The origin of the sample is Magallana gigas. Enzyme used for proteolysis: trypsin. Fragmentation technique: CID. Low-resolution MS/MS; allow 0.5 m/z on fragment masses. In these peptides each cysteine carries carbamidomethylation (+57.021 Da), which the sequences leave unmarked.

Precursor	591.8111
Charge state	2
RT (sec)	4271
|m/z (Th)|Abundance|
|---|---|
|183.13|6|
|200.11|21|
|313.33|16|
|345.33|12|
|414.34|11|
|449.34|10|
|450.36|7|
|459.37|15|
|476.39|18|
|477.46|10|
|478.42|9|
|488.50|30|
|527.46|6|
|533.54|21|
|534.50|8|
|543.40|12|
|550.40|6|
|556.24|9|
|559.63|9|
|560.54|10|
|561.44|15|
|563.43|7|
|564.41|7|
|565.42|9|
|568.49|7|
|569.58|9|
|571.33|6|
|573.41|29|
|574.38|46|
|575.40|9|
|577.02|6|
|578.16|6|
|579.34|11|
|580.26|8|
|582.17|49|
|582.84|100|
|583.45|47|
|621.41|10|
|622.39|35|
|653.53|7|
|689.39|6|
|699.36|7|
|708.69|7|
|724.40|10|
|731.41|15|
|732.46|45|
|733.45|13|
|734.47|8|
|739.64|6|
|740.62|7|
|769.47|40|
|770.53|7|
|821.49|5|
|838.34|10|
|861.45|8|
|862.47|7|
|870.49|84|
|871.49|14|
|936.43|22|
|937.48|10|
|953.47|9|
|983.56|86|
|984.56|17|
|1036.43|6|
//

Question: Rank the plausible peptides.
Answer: {"AQLTFYNPTK": "almost certain, 99%"}

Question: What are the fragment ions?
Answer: 183.13 (b2-NH3), 200.11 (b2), 313.33 (b3), 345.33 (y3), 414.34 (b4), 459.37 (y4), 543.40 (b5-H2O), 561.44 (b5), 582.84 (parent-H2O++), 622.39 (y5), 724.40 (b6), 769.47 (y6), 770.53 (y6 M+1), 821.49 (b7-NH3), 870.49 (y7), 871.49 (y7 M+1), 983.56 (y8), 984.56 (y8 M+1)

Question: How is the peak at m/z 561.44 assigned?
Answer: m/z 561.44 corresponds to b5, i.e. the first 5 residues (AQLTF), charge 1+.

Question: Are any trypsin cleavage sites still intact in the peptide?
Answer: Count: 0.

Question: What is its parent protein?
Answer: Peroxisomal membrane protein PEX16 (A0A8W8NBN0), residues 228 to 237 (not unique: other genes encoding it, 1).